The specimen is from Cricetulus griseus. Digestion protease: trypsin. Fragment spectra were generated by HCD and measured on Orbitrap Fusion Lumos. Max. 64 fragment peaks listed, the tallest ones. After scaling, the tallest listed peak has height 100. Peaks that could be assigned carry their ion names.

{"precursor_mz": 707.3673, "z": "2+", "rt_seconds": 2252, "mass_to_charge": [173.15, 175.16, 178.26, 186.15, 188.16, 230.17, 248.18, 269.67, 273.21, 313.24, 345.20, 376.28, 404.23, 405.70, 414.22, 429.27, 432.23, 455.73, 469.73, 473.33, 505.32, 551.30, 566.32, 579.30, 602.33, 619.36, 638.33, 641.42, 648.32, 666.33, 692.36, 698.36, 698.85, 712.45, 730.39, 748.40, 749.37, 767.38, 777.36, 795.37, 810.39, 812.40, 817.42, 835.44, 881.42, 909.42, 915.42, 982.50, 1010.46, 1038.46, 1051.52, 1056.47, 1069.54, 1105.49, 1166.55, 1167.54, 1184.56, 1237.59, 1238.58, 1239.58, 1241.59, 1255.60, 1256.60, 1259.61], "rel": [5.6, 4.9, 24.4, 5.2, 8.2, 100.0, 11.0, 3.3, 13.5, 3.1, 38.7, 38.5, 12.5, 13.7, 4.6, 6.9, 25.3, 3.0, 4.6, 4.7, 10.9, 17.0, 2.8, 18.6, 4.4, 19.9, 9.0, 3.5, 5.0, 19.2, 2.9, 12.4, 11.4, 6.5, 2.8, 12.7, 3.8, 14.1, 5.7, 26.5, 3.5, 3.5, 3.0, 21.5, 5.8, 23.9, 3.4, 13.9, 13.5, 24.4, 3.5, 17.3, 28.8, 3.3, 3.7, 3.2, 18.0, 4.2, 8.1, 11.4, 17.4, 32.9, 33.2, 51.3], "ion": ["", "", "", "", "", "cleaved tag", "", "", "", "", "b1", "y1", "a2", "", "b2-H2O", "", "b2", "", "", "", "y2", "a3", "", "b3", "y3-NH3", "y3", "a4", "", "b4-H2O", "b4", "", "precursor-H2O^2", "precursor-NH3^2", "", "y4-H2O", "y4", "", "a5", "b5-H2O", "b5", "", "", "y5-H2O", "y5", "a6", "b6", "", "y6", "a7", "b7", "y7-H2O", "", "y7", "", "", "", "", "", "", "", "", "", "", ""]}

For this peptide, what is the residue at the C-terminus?
K, that is, lysine.

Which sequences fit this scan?
(tmt)-DSFSENEK(tmt) (confidence 0.99)

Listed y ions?
y1, y2, y3, y4, y5, y6 and y7.

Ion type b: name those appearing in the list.
b1, b2, b3, b4, b5, b6 and b7.

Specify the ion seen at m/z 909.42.
The ion b6 gives the peak at m/z 909.42; it corresponds to the first 6 residues (DSFSEN), charge 1+.